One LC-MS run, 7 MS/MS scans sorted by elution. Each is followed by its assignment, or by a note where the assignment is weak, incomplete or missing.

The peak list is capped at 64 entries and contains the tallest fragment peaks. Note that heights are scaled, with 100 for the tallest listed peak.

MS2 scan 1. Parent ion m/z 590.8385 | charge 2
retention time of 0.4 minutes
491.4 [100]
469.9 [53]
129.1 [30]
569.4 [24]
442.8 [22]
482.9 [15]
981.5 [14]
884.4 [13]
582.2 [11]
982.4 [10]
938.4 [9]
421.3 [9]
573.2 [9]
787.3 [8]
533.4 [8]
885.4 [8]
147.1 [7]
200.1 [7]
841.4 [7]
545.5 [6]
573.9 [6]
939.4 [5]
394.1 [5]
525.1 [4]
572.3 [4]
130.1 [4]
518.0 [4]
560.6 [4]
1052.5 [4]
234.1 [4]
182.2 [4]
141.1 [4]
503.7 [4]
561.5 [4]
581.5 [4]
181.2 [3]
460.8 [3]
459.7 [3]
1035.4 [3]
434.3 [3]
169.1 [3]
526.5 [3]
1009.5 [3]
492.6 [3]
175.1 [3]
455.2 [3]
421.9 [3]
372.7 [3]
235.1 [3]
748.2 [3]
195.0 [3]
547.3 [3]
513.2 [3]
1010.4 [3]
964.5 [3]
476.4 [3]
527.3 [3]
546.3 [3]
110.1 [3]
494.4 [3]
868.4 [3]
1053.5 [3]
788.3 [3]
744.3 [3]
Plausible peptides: unknown

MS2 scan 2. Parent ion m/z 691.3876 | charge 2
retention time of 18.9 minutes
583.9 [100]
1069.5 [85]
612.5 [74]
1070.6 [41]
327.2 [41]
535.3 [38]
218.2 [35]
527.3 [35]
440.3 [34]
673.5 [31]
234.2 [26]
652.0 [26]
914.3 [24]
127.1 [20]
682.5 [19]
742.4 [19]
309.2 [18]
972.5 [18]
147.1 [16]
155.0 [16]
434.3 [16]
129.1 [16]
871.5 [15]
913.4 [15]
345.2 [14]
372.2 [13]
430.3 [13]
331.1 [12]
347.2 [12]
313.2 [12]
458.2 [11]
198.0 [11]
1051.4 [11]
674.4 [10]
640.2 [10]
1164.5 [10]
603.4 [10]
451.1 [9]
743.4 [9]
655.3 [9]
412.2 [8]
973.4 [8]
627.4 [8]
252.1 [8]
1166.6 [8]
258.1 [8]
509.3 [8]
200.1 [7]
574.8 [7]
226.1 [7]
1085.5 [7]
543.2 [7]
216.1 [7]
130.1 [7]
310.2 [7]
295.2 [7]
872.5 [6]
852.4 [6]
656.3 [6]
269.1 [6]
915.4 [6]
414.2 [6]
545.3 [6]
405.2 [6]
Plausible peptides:
  GTGPPTESKPVIAK (high, 99%)
Mods: none | Monoisotopic mass: 1380.7613 Da | Bond coverage: 12 of 13 | Organism: Homo sapiens
Peak annotations:
583.9 [100] (y11++)
1069.5 [85] (y10)
612.5 [74] (y12++)
1070.6 [41] (y10 isotope)
327.2 [41] (unassigned)
535.3 [38] (y10++)
218.2 [35] (y2)
527.3 [35] (y5)
440.3 [34] (unassigned)
673.5 [31] (unassigned)
234.2 [26] (unassigned)
652.0 [26] (unassigned)
914.3 [24] (unassigned)
127.1 [20] (unassigned)
682.5 [19] (precursor-H2O++)
742.4 [19] (y7)
309.2 [18] (unassigned)
972.5 [18] (y9)
147.1 [16] (y1)
155.0 [16] (unassigned)
434.3 [16] (unassigned)
129.1 [16] (y1-H2O)
871.5 [15] (y8)
913.4 [15] (unassigned)
345.2 [14] (unassigned)
372.2 [13] (y7++)
430.3 [13] (y4)
331.1 [12] (y3)
347.2 [12] (unassigned)
313.2 [12] (y3-H2O or b4)
458.2 [11] (unassigned)
198.0 [11] (b3-H2O)
1051.4 [11] (b11)
674.4 [10] (unassigned)
640.2 [10] (b7)
1164.5 [10] (b12)
603.4 [10] (y12-H2O++)
451.1 [9] (unassigned)
743.4 [9] (y7 isotope)
655.3 [9] (y6)
412.2 [8] (y4-H2O)
973.4 [8] (y9 isotope)
627.4 [8] (unassigned)
252.1 [8] (unassigned)
1166.6 [8] (y11)
258.1 [8] (unassigned)
509.3 [8] (y5-H2O)
200.1 [7] (y2-H2O)
574.8 [7] (unassigned)
226.1 [7] (unassigned)
1085.5 [7] (unassigned)
543.2 [7] (unassigned)
216.1 [7] (b3)
130.1 [7] (unassigned)
310.2 [7] (unassigned)
295.2 [7] (b4-H2O)
872.5 [6] (y8 isotope)
852.4 [6] (unassigned)
656.3 [6] (unassigned)
269.1 [6] (unassigned)
915.4 [6] (unassigned)
414.2 [6] (unassigned)
545.3 [6] (unassigned)
405.2 [6] (unassigned)

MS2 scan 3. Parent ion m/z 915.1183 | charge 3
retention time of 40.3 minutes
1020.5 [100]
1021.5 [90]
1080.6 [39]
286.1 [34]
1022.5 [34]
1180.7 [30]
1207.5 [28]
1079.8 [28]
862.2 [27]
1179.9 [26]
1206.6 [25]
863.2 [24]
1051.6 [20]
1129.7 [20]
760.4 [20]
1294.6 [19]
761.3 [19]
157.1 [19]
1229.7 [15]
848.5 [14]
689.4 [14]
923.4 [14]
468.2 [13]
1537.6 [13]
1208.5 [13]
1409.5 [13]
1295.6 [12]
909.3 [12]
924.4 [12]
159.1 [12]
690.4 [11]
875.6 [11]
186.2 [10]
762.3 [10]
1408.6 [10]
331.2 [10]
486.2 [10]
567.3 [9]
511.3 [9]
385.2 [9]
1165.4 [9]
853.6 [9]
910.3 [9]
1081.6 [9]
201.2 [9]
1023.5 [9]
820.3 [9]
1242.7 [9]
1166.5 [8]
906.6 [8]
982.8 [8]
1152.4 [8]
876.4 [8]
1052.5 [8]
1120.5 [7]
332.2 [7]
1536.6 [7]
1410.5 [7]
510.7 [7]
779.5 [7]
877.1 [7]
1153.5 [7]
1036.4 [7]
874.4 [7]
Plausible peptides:
  GVEVTVGHEQEEGGKWPYAGTAEAIK isolated at M+1 (medium, 75%)
  GVEVTVGHEQ[Deamidated]EEGGKWPYAGTAEAIK (very low, 5%)
Deamidation and a 13C precursor both add about 1 Da.
Peak annotations (first sequence):
1020.5 [100] (y10)
1021.5 [90] (unassigned)
1080.6 [39] (unassigned)
286.1 [34] (b3)
1022.5 [34] (unassigned)
1180.7 [30] (unassigned)
1207.5 [28] (unassigned)
1079.8 [28] (y20++)
862.2 [27] (b16++)
1179.9 [26] (y22++)
1206.6 [25] (y11)
863.2 [24] (unassigned)
1051.6 [20] (unassigned)
1129.7 [20] (unassigned)
760.4 [20] (y8)
1294.6 [19] (b12)
761.3 [19] (unassigned)
157.1 [19] (b2)
1229.7 [15] (unassigned)
848.5 [14] (unassigned)
689.4 [14] (y7)
923.4 [14] (y9)
468.2 [13] (b5-H2O)
1537.6 [13] (unassigned)
1208.5 [13] (unassigned)
1409.5 [13] (unassigned)
1295.6 [12] (b12 isotope)
909.3 [12] (unassigned)
924.4 [12] (unassigned)
159.1 [12] (immonium W)
690.4 [11] (unassigned)
875.6 [11] (unassigned)
186.2 [10] (unassigned)
762.3 [10] (unassigned)
1408.6 [10] (b14)
331.2 [10] (y3)
486.2 [10] (b5)
567.3 [9] (b6-H2O)
511.3 [9] (unassigned)
385.2 [9] (b4)
1165.4 [9] (b11)
853.6 [9] (unassigned)
910.3 [9] (unassigned)
1081.6 [9] (unassigned)
201.2 [9] (unassigned)
1023.5 [9] (unassigned)
820.3 [9] (unassigned)
1242.7 [9] (unassigned)
1166.5 [8] (unassigned)
906.6 [8] (unassigned)
982.8 [8] (y18++)
1152.4 [8] (unassigned)
876.4 [8] (unassigned)
1052.5 [8] (unassigned)
1120.5 [7] (unassigned)
332.2 [7] (unassigned)
1536.6 [7] (b15)
1410.5 [7] (unassigned)
510.7 [7] (y10++)
779.5 [7] (b8)
877.1 [7] (unassigned)
1153.5 [7] (unassigned)
1036.4 [7] (b10)
874.4 [7] (unassigned)

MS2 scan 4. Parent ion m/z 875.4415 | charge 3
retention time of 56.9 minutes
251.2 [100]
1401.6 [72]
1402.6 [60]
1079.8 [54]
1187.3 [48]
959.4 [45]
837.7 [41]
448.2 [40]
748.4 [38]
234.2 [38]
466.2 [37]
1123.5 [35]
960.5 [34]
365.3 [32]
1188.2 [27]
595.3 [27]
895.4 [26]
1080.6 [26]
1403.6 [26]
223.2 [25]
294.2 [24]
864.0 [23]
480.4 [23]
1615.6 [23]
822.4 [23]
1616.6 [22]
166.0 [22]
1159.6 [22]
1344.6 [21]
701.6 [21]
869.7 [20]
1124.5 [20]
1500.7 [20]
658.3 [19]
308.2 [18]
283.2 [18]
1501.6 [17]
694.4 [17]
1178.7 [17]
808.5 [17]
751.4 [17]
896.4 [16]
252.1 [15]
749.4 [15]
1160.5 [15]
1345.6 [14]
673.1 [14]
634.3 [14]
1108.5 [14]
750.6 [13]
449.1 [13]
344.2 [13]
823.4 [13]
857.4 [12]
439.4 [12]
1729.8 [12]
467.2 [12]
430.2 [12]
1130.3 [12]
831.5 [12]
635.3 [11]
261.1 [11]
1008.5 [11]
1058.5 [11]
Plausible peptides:
  LHGGTPANFLDVGGGATVHQVTEAFK isolated at M+1 (low, 55%)
  LHGGTPAN[Deamidated]FLDVGGGATVHQVTEAFK (very low, 10%)
  LHGGTPANFLDVGGGATVHQ[Deamidated]VTEAFK (very low, 5%)
Peak annotations (first sequence):
251.2 [100] (b2)
1401.6 [72] (y14)
1402.6 [60] (y14 isotope)
1079.8 [54] (y21++)
1187.3 [48] (y24++)
959.4 [45] (y8)
837.7 [41] (y25+++)
448.2 [40] (b9++ or b5-H2O)
748.4 [38] (b8)
234.2 [38] (unassigned)
466.2 [37] (b5)
1123.5 [35] (b11)
960.5 [34] (y8 isotope)
365.3 [32] (y3 or b4)
1188.2 [27] (unassigned)
595.3 [27] (y5)
895.4 [26] (b9)
1080.6 [26] (unassigned)
1403.6 [26] (unassigned)
223.2 [25] (unassigned)
294.2 [24] (y2)
864.0 [23] (unassigned)
480.4 [23] (y8++)
1615.6 [23] (y16)
822.4 [23] (y7)
1616.6 [22] (y16 isotope)
166.0 [22] (unassigned)
1159.6 [22] (y10)
1344.6 [21] (y13)
701.6 [21] (y14++)
869.7 [20] (unassigned)
1124.5 [20] (b11 isotope)
1500.7 [20] (y15)
658.3 [19] (unassigned)
308.2 [18] (b3)
283.2 [18] (unassigned)
1501.6 [17] (y15 isotope)
694.4 [17] (y6)
1178.7 [17] (unassigned)
808.5 [17] (y16++)
751.4 [17] (unassigned)
896.4 [16] (b9 isotope)
252.1 [15] (unassigned)
749.4 [15] (b8 isotope)
1160.5 [15] (y10 isotope)
1345.6 [14] (y13 isotope)
673.1 [14] (y13++)
634.3 [14] (b7)
1108.5 [14] (unassigned)
750.6 [13] (unassigned)
449.1 [13] (unassigned)
344.2 [13] (unassigned)
823.4 [13] (y7 isotope)
857.4 [12] (unassigned)
439.4 [12] (unassigned)
1729.8 [12] (unassigned)
467.2 [12] (b5 isotope)
430.2 [12] (unassigned)
1130.3 [12] (y22++ or b23++)
831.5 [12] (unassigned)
635.3 [11] (unassigned)
261.1 [11] (unassigned)
1008.5 [11] (b10)
1058.5 [11] (y9)

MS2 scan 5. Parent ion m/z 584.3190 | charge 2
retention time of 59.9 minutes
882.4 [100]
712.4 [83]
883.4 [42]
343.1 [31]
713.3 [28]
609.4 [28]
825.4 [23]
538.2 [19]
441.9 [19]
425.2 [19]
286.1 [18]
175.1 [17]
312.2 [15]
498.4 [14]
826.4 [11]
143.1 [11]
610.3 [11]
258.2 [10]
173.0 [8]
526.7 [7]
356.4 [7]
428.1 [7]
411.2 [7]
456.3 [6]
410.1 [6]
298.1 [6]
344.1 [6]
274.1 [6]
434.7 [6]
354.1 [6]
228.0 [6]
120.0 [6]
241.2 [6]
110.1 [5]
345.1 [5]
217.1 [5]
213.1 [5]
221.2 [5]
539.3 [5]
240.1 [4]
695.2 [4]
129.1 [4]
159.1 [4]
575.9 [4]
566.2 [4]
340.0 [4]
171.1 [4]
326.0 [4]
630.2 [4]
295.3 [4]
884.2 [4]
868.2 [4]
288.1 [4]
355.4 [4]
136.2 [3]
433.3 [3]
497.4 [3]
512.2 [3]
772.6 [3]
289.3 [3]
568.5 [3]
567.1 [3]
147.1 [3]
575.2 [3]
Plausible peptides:
  DGLGLCALIHR (high, 99%)
Mods: none | Monoisotopic mass: 1166.6230 Da | Bond coverage: 9 of 10 | Organism: Homo sapiens
Peak annotations:
882.4 [100] (y8)
712.4 [83] (y6)
883.4 [42] (y8 isotope)
343.1 [31] (b4)
713.3 [28] (y6 isotope)
609.4 [28] (y5)
825.4 [23] (y7)
538.2 [19] (y4)
441.9 [19] (y8++)
425.2 [19] (y3)
286.1 [18] (b3)
175.1 [17] (y1)
312.2 [15] (y2)
498.4 [14] (y9++)
826.4 [11] (y7 isotope)
143.1 [11] (unassigned)
610.3 [11] (y5 isotope)
258.2 [10] (a3)
173.0 [8] (b2)
526.7 [7] (unassigned)
356.4 [7] (unassigned)
428.1 [7] (unassigned)
411.2 [7] (unassigned)
456.3 [6] (b5)
410.1 [6] (unassigned)
298.1 [6] (unassigned)
344.1 [6] (unassigned)
274.1 [6] (unassigned)
434.7 [6] (unassigned)
354.1 [6] (unassigned)
228.0 [6] (unassigned)
120.0 [6] (unassigned)
241.2 [6] (unassigned)
110.1 [5] (immonium H)
345.1 [5] (unassigned)
217.1 [5] (unassigned)
213.1 [5] (unassigned)
221.2 [5] (unassigned)
539.3 [5] (y4 isotope)
240.1 [4] (unassigned)
695.2 [4] (unassigned)
129.1 [4] (unassigned)
159.1 [4] (unassigned)
575.9 [4] (unassigned)
566.2 [4] (unassigned)
340.0 [4] (unassigned)
171.1 [4] (unassigned)
326.0 [4] (unassigned)
630.2 [4] (unassigned)
295.3 [4] (unassigned)
884.2 [4] (unassigned)
868.2 [4] (unassigned)
288.1 [4] (unassigned)
355.4 [4] (unassigned)
136.2 [3] (unassigned)
433.3 [3] (unassigned)
497.4 [3] (unassigned)
512.2 [3] (unassigned)
772.6 [3] (unassigned)
289.3 [3] (unassigned)
568.5 [3] (unassigned)
567.1 [3] (unassigned)
147.1 [3] (unassigned)
575.2 [3] (unassigned)

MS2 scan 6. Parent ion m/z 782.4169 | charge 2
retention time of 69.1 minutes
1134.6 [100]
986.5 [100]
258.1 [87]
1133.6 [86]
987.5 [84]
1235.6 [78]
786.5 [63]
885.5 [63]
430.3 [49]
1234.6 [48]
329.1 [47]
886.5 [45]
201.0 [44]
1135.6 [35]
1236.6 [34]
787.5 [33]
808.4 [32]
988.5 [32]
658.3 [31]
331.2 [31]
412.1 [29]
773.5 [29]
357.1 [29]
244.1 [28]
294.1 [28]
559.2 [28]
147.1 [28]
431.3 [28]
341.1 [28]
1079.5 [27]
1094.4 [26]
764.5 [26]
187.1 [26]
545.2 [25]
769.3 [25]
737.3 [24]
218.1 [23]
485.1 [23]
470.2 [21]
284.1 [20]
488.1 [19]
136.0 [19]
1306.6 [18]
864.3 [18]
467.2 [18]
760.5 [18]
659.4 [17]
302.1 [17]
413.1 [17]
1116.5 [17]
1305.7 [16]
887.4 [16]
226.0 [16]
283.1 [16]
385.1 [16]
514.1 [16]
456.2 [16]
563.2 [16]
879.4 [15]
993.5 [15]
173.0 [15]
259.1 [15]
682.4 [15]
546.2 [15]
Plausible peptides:
  AGEATFTVQ[Deamidated]LDVLAK (low, 40%)
Peak annotations:
1134.6 [100] (y10)
986.5 [100] (unassigned)
258.1 [87] (b3)
1133.6 [86] (unassigned)
987.5 [84] (y9)
1235.6 [78] (y11)
786.5 [63] (unassigned)
885.5 [63] (unassigned)
430.3 [49] (y4)
1234.6 [48] (unassigned)
329.1 [47] (b4)
886.5 [45] (y8)
201.0 [44] (unassigned)
1135.6 [35] (y10 isotope)
1236.6 [34] (y11 isotope)
787.5 [33] (y7)
808.4 [32] (unassigned)
988.5 [32] (y9 isotope)
658.3 [31] (y6)
331.2 [31] (y3)
412.1 [29] (b5-H2O)
773.5 [29] (precursor-H2O++)
357.1 [29] (unassigned)
244.1 [28] (unassigned)
294.1 [28] (unassigned)
559.2 [28] (b6-H2O)
147.1 [28] (y1)
431.3 [28] (unassigned)
341.1 [28] (unassigned)
1079.5 [27] (unassigned)
1094.4 [26] (unassigned)
764.5 [26] (unassigned)
187.1 [26] (unassigned)
545.2 [25] (y5)
769.3 [25] (unassigned)
737.3 [24] (unassigned)
218.1 [23] (y2)
485.1 [23] (unassigned)
470.2 [21] (unassigned)
284.1 [20] (unassigned)
488.1 [19] (unassigned)
136.0 [19] (unassigned)
1306.6 [18] (y12)
864.3 [18] (unassigned)
467.2 [18] (unassigned)
760.5 [18] (unassigned)
659.4 [17] (y6 isotope)
302.1 [17] (unassigned)
413.1 [17] (unassigned)
1116.5 [17] (b11-H2O)
1305.7 [16] (unassigned)
887.4 [16] (y8 isotope)
226.0 [16] (unassigned)
283.1 [16] (unassigned)
385.1 [16] (unassigned)
514.1 [16] (unassigned)
456.2 [16] (unassigned)
563.2 [16] (unassigned)
879.4 [15] (unassigned)
993.5 [15] (unassigned)
173.0 [15] (unassigned)
259.1 [15] (unassigned)
682.4 [15] (unassigned)
546.2 [15] (unassigned)

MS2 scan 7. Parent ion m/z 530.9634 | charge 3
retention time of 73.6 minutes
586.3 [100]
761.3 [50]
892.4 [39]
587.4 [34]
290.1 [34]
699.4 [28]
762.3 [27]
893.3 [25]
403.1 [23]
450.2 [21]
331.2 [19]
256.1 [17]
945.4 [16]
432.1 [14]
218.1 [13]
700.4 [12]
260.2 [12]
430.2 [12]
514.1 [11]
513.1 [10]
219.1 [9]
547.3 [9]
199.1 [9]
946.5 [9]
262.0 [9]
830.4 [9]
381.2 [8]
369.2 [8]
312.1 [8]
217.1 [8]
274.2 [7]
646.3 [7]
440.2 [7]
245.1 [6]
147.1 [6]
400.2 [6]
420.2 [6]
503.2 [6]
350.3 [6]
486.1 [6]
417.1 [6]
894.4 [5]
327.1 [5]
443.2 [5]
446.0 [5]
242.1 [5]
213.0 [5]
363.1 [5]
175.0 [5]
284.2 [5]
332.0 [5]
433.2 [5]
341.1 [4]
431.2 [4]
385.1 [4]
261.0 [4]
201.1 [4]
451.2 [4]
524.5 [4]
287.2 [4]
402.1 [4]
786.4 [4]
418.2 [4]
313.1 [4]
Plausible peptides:
  KFSSPVDMLGVVLAK (fairly high, 90%)
Mods: none | Monoisotopic mass: 1589.8851 Da | Bond coverage: 11 of 14 | Organism: Homo sapiens
Peak annotations:
586.3 [100] (y6)
761.3 [50] (b7)
892.4 [39] (b8)
587.4 [34] (y6 isotope)
290.1 [34] (unassigned)
699.4 [28] (y7)
762.3 [27] (b7 isotope)
893.3 [25] (b8 isotope)
403.1 [23] (unassigned)
450.2 [21] (b4)
331.2 [19] (y3)
256.1 [17] (unassigned)
945.4 [16] (y9)
432.1 [14] (b4-H2O)
218.1 [13] (y2)
700.4 [12] (y7 isotope)
260.2 [12] (unassigned)
430.2 [12] (y4)
514.1 [11] (unassigned)
513.1 [10] (unassigned)
219.1 [9] (unassigned)
547.3 [9] (b5)
199.1 [9] (unassigned)
946.5 [9] (y9 isotope)
262.0 [9] (unassigned)
830.4 [9] (y8)
381.2 [8] (b7++)
369.2 [8] (unassigned)
312.1 [8] (unassigned)
217.1 [8] (unassigned)
274.2 [7] (b5++)
646.3 [7] (b6)
440.2 [7] (unassigned)
245.1 [6] (unassigned)
147.1 [6] (y1)
400.2 [6] (unassigned)
420.2 [6] (unassigned)
503.2 [6] (b9++)
350.3 [6] (y7++)
486.1 [6] (unassigned)
417.1 [6] (unassigned)
894.4 [5] (unassigned)
327.1 [5] (unassigned)
443.2 [5] (unassigned)
446.0 [5] (unassigned)
242.1 [5] (unassigned)
213.0 [5] (unassigned)
363.1 [5] (b3)
175.0 [5] (unassigned)
284.2 [5] (unassigned)
332.0 [5] (unassigned)
433.2 [5] (unassigned)
341.1 [4] (unassigned)
431.2 [4] (y4 isotope)
385.1 [4] (unassigned)
261.0 [4] (unassigned)
201.1 [4] (y2-NH3)
451.2 [4] (b4 isotope)
524.5 [4] (unassigned)
287.2 [4] (unassigned)
402.1 [4] (unassigned)
786.4 [4] (unassigned)
418.2 [4] (unassigned)
313.1 [4] (unassigned)

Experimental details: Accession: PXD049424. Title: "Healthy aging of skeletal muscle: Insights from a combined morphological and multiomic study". Organism of origin: Homo sapiens. Sample conditions: material: skeletal muscle biopsy; clinical group: healthy (no neuromuscular disorder); extract: whole tissue protein lysate, tryptic digest. Enzyme: trypsin. Data were collected with HCD fragmentation on Orbitrap Fusion Lumos. Fragment tolerance: 0.5 m/z.